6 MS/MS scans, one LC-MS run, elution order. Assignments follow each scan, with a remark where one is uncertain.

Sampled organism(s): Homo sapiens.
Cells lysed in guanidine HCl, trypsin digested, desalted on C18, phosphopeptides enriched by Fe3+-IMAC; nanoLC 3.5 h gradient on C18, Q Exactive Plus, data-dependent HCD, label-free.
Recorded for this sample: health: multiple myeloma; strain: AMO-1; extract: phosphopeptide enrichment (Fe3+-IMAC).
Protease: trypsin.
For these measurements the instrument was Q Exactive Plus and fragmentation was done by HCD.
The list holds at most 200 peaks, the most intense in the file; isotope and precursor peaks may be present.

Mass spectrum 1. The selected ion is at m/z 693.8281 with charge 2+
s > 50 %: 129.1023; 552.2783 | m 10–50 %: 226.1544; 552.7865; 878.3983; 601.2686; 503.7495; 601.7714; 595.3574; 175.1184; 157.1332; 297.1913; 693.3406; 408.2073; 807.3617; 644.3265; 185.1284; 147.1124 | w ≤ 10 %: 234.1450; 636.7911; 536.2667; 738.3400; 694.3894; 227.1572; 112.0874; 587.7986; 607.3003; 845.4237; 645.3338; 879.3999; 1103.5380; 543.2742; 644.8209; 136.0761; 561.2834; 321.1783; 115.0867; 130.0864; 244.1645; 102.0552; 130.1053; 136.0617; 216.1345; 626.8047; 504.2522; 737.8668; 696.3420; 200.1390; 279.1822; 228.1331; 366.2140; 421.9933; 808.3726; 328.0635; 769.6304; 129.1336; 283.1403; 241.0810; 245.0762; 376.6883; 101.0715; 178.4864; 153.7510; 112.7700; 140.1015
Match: IAPKAS[Phospho]MAGASSSK selected as M+1 - almost certain, 99%
Monoisotopic mass: 1384.6422 Da
Taxon: Homo sapiens
Neutral mass: 1385.642 Da (M+1 peak)
Order not fixed by the main ion series: P3-S6, G9-A10
Marked peaks: 147.1124 (y1) | 234.1450 (y2) | 321.1783 (y3) | 408.2073 (y4) | 536.2667 (y6) | 607.3003 (y7) | 738.3400 (y8) | 601.2686 (y12^2) | 636.7911 (y13^2) | 185.1284 (b2) | 129.1023 (y1-18) | 130.0864 (y1-17) | 216.1345 (y2-18) | 807.3617 (y9-98) | 878.3983 (y10-98) | 503.7495 (y11-98^2) | 1103.5380 (y12-98) | 552.2783 (y12-98^2) | 587.7986 (y13-98^2) | 157.1332 (a2) | 200.1390 (int KA) | 226.1544 (int PK) | 297.1913 (int APK) | 130.1053 (y1-18 13C) | 227.1572 (int PK 13C) | 504.2522 (y11-98^2 13C) | 601.7714 (y12^2 13C) | 879.3999 (y10-98 13C)

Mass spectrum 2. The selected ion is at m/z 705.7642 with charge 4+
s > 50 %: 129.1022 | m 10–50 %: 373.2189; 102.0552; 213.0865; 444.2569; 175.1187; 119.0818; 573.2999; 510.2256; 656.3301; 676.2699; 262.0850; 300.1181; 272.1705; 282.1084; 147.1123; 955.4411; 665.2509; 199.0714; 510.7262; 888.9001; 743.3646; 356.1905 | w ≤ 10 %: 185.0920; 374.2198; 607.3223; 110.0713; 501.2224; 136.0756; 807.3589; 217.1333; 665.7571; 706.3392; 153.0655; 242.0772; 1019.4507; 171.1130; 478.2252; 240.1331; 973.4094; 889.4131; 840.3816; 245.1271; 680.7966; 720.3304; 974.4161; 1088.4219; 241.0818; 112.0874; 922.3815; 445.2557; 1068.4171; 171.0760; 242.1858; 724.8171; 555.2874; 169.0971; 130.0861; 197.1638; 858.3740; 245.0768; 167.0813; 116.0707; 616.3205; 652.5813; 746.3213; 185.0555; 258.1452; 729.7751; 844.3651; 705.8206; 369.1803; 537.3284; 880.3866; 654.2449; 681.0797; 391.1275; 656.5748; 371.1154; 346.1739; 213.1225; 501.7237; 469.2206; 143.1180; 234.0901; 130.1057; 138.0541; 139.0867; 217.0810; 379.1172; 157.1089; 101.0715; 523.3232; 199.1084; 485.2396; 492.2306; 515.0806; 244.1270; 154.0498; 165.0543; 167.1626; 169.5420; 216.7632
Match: TC[Carbamidomethyl]EERPAEDGS[Phospho]DEEDPDSM[Oxidation]EAPTR selected as M+1 - almost certain, 99%
Monoisotopic mass: 2818.0219 Da
Taxon: Homo sapiens
Neutral mass: 2819.028 Da (M+1 peak)
Order not fixed by the main ion series: T1-C2, E4-R5, P6-A7, G10-D15, P22-T23
Marked peaks: 175.1187 (y1) | 373.2189 (y3) | 444.2569 (y4) | 573.2999 (y5) | 720.3304 (y6) | 807.3589 (y7) | 922.3815 (y8) | 1019.4507 (y9) | 510.2256 (y9^2) | 262.0850 (b2) | 391.1275 (b3) | 676.2699 (b5) | 844.3651 (b7) | 973.4094 (b8) | 1088.4219 (b9) | 157.1089 (y1-18) | 356.1905 (y3-17) | 555.2874 (y5-18) | 743.3646 (y7-64) | 955.4411 (y9-64) | 478.2252 (y9-64^2) | 501.2224 (y9-18^2) | 665.2509 (b12-98^2) | 729.7751 (b13-98^2) | 234.0901 (a2) | 282.1084 (int PDS-18) | 300.1181 (int PDS) | 102.0552 (immonium E) | 112.0874 (immonium R-17) | 374.2198 (y3 13C) | 501.7237 (y9-18^2 13C) | 510.7262 (y9^2 13C) | 665.7571 (b12-98^2 13C) | 974.4161 (b8 13C)

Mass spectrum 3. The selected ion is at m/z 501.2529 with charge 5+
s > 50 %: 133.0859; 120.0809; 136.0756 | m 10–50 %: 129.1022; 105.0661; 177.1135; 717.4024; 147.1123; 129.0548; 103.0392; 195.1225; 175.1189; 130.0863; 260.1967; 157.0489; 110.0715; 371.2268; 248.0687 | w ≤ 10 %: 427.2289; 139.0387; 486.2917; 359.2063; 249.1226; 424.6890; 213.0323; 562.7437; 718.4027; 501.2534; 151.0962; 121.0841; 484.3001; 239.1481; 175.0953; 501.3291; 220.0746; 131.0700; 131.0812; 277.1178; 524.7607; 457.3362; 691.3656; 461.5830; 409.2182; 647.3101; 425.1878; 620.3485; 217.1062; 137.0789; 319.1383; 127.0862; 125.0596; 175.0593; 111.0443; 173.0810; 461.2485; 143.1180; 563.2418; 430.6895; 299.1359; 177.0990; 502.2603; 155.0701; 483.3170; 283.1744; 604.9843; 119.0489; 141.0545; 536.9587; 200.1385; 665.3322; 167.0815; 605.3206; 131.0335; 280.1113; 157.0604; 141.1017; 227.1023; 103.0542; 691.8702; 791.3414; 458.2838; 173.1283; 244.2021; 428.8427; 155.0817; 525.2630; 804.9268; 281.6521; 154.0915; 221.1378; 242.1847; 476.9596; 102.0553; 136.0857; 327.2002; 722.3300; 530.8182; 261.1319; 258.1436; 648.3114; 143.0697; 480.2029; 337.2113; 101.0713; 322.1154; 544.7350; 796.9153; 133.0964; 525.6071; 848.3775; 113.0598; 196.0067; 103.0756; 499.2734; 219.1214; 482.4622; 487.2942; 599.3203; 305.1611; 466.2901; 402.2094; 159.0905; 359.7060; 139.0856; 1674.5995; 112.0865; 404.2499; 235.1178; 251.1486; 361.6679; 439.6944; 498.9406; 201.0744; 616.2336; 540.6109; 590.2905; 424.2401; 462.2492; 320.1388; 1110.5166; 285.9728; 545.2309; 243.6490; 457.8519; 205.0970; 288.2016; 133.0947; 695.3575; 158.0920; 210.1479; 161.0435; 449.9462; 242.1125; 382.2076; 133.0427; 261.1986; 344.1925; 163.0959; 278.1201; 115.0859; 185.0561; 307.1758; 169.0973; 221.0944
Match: KGPSGYGFNLHS[Phospho]DKSKPGQFIR selected as M+2 - more likely than not, 70%; else KGPSGYGFNLHSDKS[Phospho]KPGQFIR selected as M+2 - less likely, 10%
Taxon: Homo sapiens
Neutral mass: 2501.228 Da (M+2 peak)
Marked peaks under the best match: 175.1189 (y1) | 288.2016 (y2) | 620.3485 (y5) | 717.4024 (y6) | 359.2063 (y6^2) | 530.8182 (y9^2) | 796.9153 (y13^2) | 283.1744 (b3) | 427.2289 (b5) | 590.2905 (b6) | 647.3101 (b7) | 158.0920 (y1-17) | 691.3656 (y12-98^2) | 804.9268 (y14-98^2) | 169.0973 (b2-17) | 133.0859 (b3-18^2) | 409.2182 (b5-18) | 242.1125 (int GPS) | 299.1359 (int GPSG) | 319.1383 (int GFN) | 101.0713 (immonium Q) | 110.0715 (immonium H) | 112.0865 (immonium R-17) | 120.0809 (immonium F) | 136.0756 (immonium Y) | 121.0841 (immonium F 13C) | 137.0789 (immonium Y 13C) | 320.1388 (int GFN 13C) | 359.7060 (y6^2 13C) | 648.3114 (b7 13C) | 691.8702 (y12-98^2 13C) | 718.4027 (y6 13C)

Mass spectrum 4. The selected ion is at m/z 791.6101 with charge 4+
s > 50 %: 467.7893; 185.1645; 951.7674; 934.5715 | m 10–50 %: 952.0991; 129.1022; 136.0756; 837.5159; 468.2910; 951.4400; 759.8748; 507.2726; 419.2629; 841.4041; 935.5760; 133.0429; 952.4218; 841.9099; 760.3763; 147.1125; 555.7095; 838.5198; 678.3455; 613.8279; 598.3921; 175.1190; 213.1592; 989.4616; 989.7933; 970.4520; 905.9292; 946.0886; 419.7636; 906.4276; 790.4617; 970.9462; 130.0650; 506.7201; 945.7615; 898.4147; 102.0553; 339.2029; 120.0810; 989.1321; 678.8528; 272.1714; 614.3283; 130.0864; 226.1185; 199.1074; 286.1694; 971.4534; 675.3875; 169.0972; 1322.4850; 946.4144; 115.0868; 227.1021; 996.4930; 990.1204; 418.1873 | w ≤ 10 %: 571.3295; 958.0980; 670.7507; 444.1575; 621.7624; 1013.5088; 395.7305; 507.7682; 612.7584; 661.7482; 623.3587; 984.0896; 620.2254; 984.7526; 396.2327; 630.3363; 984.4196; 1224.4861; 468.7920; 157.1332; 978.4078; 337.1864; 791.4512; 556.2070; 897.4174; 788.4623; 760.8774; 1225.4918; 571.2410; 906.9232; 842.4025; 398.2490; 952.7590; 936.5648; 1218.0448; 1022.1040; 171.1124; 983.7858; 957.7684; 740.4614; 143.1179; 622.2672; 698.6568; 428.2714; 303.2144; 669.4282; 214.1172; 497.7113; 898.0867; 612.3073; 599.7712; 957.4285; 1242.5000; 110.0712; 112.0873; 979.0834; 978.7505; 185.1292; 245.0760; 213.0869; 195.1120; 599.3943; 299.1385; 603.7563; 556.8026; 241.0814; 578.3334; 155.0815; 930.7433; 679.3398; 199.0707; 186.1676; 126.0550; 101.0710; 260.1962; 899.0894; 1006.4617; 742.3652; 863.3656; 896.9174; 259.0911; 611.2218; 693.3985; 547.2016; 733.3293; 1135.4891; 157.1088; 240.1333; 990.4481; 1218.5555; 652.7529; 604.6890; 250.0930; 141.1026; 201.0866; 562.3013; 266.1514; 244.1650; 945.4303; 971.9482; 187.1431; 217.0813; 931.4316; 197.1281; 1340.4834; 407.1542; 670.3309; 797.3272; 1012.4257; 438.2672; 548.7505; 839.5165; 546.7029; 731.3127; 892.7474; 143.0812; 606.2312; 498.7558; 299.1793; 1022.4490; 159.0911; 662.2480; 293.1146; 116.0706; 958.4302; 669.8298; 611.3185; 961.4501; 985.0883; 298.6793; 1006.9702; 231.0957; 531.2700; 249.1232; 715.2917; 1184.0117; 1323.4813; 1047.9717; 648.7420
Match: VLC[Carbamidomethyl]TRPS[Phospho]GNSAEEYYENVPC[Carbamidomethyl]KAERPR selected as M+1 - about even, 60%; else VLC[Carbamidomethyl]TRPSGNS[Phospho]AEEYYENVPC[Carbamidomethyl]KAERPR selected as M+1 - less likely, 35%
Taxon: Homo sapiens
Neutral mass: 3162.411 Da (M+1 peak)
Marked peaks under the best match: 175.1190 (y1) | 272.1714 (y2) | 428.2714 (y3) | 507.2726 (y8^2) | 556.8026 (y9^2) | 613.8279 (y10^2) | 678.3455 (y11^2) | 759.8748 (y12^2) | 841.4041 (y13^2) | 905.9292 (y14^2) | 970.4520 (y15^2) | 930.7433 (y23^3) | 984.0896 (y24^3) | 213.1592 (b2) | 630.3363 (b5) | 157.1088 (y1-18) | 611.3185 (y5-17) | 996.4930 (y8-17) | 498.7558 (y8-17^2) | 669.8298 (y11-17^2) | 896.9174 (y14-18^2) | 897.4174 (y14-17^2) | 961.4501 (y15-18^2) | 1218.0448 (y21-98^2) | 603.7563 (b11-17^2) | 185.1645 (a2) | 407.1542 (int YEN) | 418.1873 (int C[Carbamidomethyl]TR) | 531.2700 (int LC[Carbamidomethyl]TR) | 742.3652 (int PC[Carbamidomethyl]KAER) | 102.0553 (immonium E) | 112.0873 (immonium R-17) | 133.0429 (immonium C(cam)) | 136.0756 (immonium Y) | 186.1676 (a2 13C) | 614.3283 (y10^2 13C) | 670.3309 (y11-17^2 13C) | 678.8528 (y11^2 13C) | 760.3763 (y12^2 13C) | 760.8774 (y12^2 13C2) | 841.9099 (y13^2 13C) | 906.4276 (y14^2 13C) | 906.9232 (y14^2 13C2) | 970.9462 (y15^2 13C) | 971.4534 (y15^2 13C2) | 971.9482 (y15^2 13C3) | 984.4196 (y24^3 13C) | 984.7526 (y24^3 13C2) | 985.0883 (y24^3 13C3) | 1218.5555 (y21-98^2 13C)

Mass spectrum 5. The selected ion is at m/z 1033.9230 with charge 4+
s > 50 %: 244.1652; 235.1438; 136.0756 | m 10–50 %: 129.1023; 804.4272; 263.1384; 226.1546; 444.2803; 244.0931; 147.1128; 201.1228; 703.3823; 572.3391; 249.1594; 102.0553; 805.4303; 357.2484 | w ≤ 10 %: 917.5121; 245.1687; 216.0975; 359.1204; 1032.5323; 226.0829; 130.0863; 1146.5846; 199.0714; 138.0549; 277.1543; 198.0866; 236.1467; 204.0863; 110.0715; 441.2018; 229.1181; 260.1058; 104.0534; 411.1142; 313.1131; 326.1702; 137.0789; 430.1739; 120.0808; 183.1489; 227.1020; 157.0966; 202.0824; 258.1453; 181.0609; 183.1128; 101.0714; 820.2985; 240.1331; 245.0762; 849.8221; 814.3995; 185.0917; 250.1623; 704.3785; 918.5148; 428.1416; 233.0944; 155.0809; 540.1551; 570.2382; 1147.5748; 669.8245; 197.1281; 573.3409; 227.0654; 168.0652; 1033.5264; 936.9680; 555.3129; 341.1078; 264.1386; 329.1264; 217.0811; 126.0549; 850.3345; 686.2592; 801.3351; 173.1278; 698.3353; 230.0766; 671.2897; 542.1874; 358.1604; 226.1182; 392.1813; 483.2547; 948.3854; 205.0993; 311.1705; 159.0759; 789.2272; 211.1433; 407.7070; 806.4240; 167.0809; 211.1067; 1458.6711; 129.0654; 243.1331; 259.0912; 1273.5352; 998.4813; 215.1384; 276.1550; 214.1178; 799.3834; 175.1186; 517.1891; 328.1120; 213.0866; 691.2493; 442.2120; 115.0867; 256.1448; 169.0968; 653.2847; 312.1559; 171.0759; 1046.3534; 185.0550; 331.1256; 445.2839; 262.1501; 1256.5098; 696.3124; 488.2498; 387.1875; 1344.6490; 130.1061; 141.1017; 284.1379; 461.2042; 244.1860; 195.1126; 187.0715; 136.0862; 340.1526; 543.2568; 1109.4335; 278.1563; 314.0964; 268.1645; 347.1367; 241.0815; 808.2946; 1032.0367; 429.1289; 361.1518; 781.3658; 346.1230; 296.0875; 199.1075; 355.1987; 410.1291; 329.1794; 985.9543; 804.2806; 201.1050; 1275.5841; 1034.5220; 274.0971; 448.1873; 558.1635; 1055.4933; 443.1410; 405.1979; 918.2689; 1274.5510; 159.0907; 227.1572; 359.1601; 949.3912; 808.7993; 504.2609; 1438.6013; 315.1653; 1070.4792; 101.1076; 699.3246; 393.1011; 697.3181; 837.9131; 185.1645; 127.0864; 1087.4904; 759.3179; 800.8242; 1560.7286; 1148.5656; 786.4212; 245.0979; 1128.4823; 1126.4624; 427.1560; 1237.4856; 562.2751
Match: YVES[Phospho]DDEKPLDDET[Phospho]VNEDASNENSENDITMQSLPK selected as M+2 - about even, 45%; else YVES[Phospho]DDEKPLDDETVNEDASNENS[Phospho]ENDITMQSLPK selected as M+2 - less likely, 20%; else YVES[Phospho]DDEKPLDDETVNEDAS[Phospho]NENSENDITMQSLPK selected as M+2 - less likely, 15%
Neutral mass: 4131.663 Da (M+2 peak)
Marked peaks under the best match: 147.1128 (y1) | 244.1652 (y2) | 357.2484 (y3) | 444.2803 (y4) | 572.3391 (y5) | 703.3823 (y6) | 804.4272 (y7) | 917.5121 (y8) | 1146.5846 (y10) | 263.1384 (b2) | 392.1813 (b3) | 789.2272 (b6) | 918.2689 (b7) | 1256.5098 (b10) | 129.1023 (y1-18) | 130.0863 (y1-17) | 226.1546 (y2-18) | 555.3129 (y5-17) | 786.4212 (y7-18) | 1344.6490 (y12-18) | 461.2042 (b4-98) | 691.2493 (b6-98) | 820.2985 (b7-98) | 948.3854 (b8-98) | 759.3179 (b13-98^2) | 849.8221 (b14-98^2) | 235.1438 (a2) | 159.0759 (int AS) | 173.1278 (int SL-28) | 183.1128 (int SL-18) | 183.1489 (int PL-28) | 187.0715 (int DA) | 197.1281 (int IT-18) | 198.0866 (int QS-18) | 199.0714 (int SE-18) | 201.1228 (int SL) | 202.0824 (int SN) | 205.0993 (int TM-28) | 211.1067 (int VE-18) | 211.1433 (int PL) | 214.1178 (int VN) | 215.1384 (int IT) | 216.0975 (int QS) | 217.0811 (int SE) | 226.0829 (int NE-18) | 227.0654 (int DE-18) | 229.1181 (int VE) | 230.0766 (int ND) | 233.0944 (int TM) | 240.1331 (int EK-18) | 244.0931 (int NE) | 245.0762 (int DE) | 258.1453 (int EK) | 260.1058 (int MQ) | 311.1705 (int QSL-18) | 313.1131 (int SNE-18) | 326.1702 (int PLD) | 329.1264 (int MQS-18) | 329.1794 (int QSL) | 331.1256 (int SNE) | 341.1078 (int NED-18) | 347.1367 (int MQS) | 355.1987 (int EKP) | 359.1204 (int NED) | 361.1518 (int TMQ) | 410.1291 (int ET[Phospho]V) | 448.1873 (int TMQS) | 570.2382 (int PLDDE) | 101.0714 (immonium Q) | 101.1076 (immonium K) | 102.0553 (immonium E) | 104.0534 (immonium M) | 136.0756 (immonium Y) | 130.1061 (y1-18 13C) | 137.0789 (immonium Y 13C) | 227.1572 (y2-18 13C) | 236.1467 (a2 13C) | 264.1386 (b2 13C) | 445.2839 (y4 13C) | 573.3409 (y5 13C) | 805.4303 (y7 13C) | 918.5148 (y8 13C) | 949.3912 (b8-98 13C)

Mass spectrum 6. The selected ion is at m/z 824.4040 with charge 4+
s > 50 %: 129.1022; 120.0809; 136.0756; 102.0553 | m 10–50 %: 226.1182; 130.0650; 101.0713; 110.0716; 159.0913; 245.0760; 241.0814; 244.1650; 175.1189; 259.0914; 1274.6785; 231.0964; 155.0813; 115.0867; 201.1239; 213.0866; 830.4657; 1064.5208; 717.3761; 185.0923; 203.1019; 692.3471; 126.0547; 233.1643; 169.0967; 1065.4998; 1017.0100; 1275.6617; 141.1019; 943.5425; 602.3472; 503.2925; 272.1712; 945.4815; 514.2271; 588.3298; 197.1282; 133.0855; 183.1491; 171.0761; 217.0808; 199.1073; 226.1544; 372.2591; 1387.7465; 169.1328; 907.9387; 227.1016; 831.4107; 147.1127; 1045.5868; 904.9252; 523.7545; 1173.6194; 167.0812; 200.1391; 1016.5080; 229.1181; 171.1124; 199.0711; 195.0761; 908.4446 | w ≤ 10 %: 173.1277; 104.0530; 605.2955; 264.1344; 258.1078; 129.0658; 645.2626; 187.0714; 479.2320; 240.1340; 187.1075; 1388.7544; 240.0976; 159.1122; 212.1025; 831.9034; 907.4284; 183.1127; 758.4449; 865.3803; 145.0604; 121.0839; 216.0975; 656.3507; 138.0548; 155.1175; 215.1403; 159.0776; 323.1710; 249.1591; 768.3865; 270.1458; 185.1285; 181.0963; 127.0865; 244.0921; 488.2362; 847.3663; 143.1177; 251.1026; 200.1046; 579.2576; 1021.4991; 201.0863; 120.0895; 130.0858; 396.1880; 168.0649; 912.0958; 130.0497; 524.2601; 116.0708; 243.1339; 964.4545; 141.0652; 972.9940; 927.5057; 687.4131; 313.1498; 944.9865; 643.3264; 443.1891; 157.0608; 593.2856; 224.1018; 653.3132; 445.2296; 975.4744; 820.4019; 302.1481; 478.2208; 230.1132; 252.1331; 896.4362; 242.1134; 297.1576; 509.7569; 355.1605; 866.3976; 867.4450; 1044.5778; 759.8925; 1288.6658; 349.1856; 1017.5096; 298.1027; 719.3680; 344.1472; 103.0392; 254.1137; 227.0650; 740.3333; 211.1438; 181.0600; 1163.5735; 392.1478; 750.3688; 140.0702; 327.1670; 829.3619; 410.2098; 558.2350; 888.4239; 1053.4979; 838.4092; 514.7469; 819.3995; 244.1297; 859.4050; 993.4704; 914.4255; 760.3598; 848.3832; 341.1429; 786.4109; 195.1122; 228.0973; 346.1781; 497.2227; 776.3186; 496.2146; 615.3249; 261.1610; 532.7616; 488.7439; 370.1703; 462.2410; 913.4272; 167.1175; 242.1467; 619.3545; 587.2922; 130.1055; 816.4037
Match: KAPGFGGFGSSAVSGGS[Phospho]TAAMITETIIETDKPK selected as M+2 - less likely, 30%; else KAPGFGGFGSSAVS[Phospho]GGSTAAMITETIIETDKPK selected as M+2 - less likely, 25%; else KAPGFGGFGSSAVSGGST[Phospho]AAMITETIIETDKPK selected as M+2 - less likely, 20%; else KAPGFGGFGS[Phospho]SAVSGGSTAAMITETIIETDKPK selected as M+2 - less likely, 5%
Taxon: Homo sapiens
Neutral mass: 3293.587 Da (M+2 peak)
Marked peaks under the best match: 147.1127 (y1) | 244.1650 (y2) | 372.2591 (y3) | 588.3298 (y5) | 717.3761 (y6) | 830.4657 (y7) | 943.5425 (y8) | 1044.5778 (y9) | 1173.6194 (y10) | 1274.6785 (y11) | 1387.7465 (y12) | 1065.4998 (y20^2) | 200.1391 (b2) | 615.3249 (b7) | 410.2098 (b9^2) | 993.4704 (b11) | 1064.5208 (b12) | 532.7616 (b12^2) | 1163.5735 (b13) | 129.1022 (y1-18) | 130.0858 (y1-17) | 226.1544 (y2-18) | 786.4109 (y14-18^2) | 972.9940 (y19-98^2) | 1016.5080 (y20-98^2) | 183.1127 (b2-17) | 169.0967 (b4-17^2) | 888.4239 (b10-18) | 975.4744 (b11-18) | 488.2362 (b11-18^2) | 523.7545 (b12-18^2) | 226.1182 (int APG) | 244.1297 (int VSG) | 302.1481 (int PGF) | 346.1781 (int MIT) | 445.2296 (int ITET) | 102.0553 (immonium E) | 104.0530 (immonium M) | 120.0809 (immonium F) | 121.0839 (immonium F 13C) | 524.2601 (b12-18^2 13C) | 1017.0100 (y20-98^2 13C) | 1017.5096 (y20-98^2 13C2) | 1045.5868 (y9 13C) | 1388.7544 (y12 13C)